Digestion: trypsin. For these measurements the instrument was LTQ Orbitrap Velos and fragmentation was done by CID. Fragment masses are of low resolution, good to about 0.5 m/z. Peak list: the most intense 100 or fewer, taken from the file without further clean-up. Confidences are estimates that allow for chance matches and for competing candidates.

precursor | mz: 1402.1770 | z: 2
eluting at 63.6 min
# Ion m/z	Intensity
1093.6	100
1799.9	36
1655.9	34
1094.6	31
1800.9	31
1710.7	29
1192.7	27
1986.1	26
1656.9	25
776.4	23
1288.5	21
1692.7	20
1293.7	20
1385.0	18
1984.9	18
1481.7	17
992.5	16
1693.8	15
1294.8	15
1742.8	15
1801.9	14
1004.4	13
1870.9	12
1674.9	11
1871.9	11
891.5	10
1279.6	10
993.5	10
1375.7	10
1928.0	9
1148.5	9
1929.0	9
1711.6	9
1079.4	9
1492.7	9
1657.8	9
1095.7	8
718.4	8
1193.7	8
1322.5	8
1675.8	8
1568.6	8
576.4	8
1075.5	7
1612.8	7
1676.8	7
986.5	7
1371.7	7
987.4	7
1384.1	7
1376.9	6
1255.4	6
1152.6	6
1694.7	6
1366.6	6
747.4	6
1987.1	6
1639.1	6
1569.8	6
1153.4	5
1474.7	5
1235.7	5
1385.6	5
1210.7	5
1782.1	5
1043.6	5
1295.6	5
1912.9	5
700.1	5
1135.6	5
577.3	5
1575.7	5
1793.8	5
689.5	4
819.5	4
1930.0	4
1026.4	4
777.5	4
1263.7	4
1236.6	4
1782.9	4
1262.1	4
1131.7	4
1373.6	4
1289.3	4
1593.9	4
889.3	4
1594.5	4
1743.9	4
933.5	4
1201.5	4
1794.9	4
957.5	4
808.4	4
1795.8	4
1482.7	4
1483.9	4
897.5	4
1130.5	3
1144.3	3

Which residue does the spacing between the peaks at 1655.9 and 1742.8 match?
Between the peaks lies a gap of 86.9, matching serine (S), for which the residue mass is 87.0.

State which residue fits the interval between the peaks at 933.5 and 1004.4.
Subtraction gives 70.9, which matches the residue mass of alanine (A) (71.0).

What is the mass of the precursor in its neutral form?
By the relation M = (m/z − 1.00728) × 2, M is 2802.339 Da.

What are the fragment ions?
y5+ 576.4
y6+ 689.5
y7+ 776.4
y8+ 891.5
y9+ 992.5
y10+ 1093.6
y11+ 1192.7
y12+ 1293.7
y14+ 1481.7
y16+ 1655.9
y17+ 1742.8
y18+ 1799.9
y19+ 1870.9
y20+ 1928.0
y21+ 1984.9
y24++ 1152.6
b7+ 718.4
b10+ 933.5
b11+ 1004.4
b13+ 1148.5
b15+ 1322.5
b19+ 1710.7
b21+ 1912.9
y10-H2O+ 1075.5
b11-H2O+ 986.5
b13-H2O+ 1130.5
b17-H2O+ 1492.7
b19-H2O+ 1692.7
b20-H2O+ 1793.8
y7+ isotope 777.5
y9+ isotope 993.5
y10+ isotope 1094.6
y11+ isotope 1193.7
y12+ isotope 1294.8
y16+ isotope 1656.9
b19-H2O+ isotope 1693.8
b19+ isotope 1711.6
y17+ isotope 1743.9
b20-H2O+ isotope 1794.9
y18+ isotope 1800.9
y19+ isotope 1871.9
y20+ isotope 1929.0
y21+ isotope 1986.1

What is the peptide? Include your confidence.
DIGVDFATGGAGSSSSTTVTTDSITQSLK (confidence 99%)

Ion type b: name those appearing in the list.
b7, b10, b11, b13, b15, b19 and b21.